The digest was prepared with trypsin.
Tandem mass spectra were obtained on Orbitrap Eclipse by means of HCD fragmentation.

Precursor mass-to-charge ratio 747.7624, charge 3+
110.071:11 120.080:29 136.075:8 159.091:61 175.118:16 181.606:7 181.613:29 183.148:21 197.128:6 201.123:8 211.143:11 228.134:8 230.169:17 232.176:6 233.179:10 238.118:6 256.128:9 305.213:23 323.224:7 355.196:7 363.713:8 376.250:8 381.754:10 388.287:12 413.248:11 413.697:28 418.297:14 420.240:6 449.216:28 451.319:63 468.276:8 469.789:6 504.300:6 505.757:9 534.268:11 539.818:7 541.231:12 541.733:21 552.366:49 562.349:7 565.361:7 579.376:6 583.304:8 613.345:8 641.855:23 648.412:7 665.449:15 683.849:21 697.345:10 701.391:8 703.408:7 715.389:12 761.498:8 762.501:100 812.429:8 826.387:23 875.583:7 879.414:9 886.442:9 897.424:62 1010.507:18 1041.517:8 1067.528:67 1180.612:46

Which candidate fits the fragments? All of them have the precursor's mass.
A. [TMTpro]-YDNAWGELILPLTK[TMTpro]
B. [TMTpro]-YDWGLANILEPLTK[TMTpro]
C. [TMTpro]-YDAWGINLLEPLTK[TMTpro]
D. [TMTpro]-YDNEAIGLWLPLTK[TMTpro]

Candidate D. b and y ions with a match: 9 for A, 8 for B, 8 for C and 14 for D.

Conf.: firm
Matched peaks:
y(1) +K[TMTpro] 451.319
y(2) +T 552.366
y(3) +L 665.449
y(4) +P 762.501
y(4)²⁺ 381.754
y(5) +L 875.583
b(1) +[TMTpro]-Y 468.276
b(2) +D 583.304
b(3) +N 697.345
b(4) +E 826.387
b(5) +A 897.424
b(6) +I 1010.507
b(7) +G 1067.528
b(8) +L 1180.612
b(5)-H2O 879.414
int. LP-CO 183.148
int. LP 211.143
Y immonium 136.075
W immonium 159.091
cleaved tag 305.213